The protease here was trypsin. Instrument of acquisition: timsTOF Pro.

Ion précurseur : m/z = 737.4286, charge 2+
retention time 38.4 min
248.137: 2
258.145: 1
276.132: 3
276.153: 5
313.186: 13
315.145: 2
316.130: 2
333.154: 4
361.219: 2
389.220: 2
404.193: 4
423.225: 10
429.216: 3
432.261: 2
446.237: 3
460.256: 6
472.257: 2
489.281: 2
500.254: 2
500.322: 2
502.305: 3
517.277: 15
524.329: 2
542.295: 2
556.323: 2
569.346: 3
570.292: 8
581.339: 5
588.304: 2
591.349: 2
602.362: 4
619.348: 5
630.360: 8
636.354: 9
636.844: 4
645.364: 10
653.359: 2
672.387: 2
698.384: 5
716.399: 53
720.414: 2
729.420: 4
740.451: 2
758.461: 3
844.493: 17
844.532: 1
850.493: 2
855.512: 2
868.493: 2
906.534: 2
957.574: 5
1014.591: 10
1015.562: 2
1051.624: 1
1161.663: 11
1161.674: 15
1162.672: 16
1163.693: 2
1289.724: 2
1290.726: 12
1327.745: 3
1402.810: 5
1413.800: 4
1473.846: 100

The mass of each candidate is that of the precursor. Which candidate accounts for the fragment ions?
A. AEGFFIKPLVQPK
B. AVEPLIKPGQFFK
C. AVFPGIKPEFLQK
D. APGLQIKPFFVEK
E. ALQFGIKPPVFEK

Choose E, ALQFGIKPPVFEK.

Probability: 0.99
What each peak is:
int(QF-CO): 248.137
y2-H2O+: 258.145
int(QF): 276.132
y2+: 276.153
b3+: 313.186
int(QFG): 333.154
int(LQF): 389.220
y3+: 423.225
a4+: 432.261
int(LQFG): 446.237
b4+: 460.256
a5+: 489.281
b5-NH3+: 500.254
b5+: 517.277
int(PPVFE): 570.292
y10++: 581.339
b11-NH3++: 591.349
a6+: 602.362
y5+: 619.348
b6+: 630.360
y11-H2O++: 636.354
y11-NH3++: 636.844
y11++: 645.364
y6-H2O+: 698.384
y6+: 716.399
b7-H2O+: 740.451
b7+: 758.461
y7+: 844.493
b8+: 855.512
y8+: 957.574
y9+: 1014.591
b10+: 1051.624
y10+: 1161.663
y10+ isotope: 1162.672
y11+: 1289.724
b12+: 1327.745
y12+: 1402.810
precursor+: 1473.846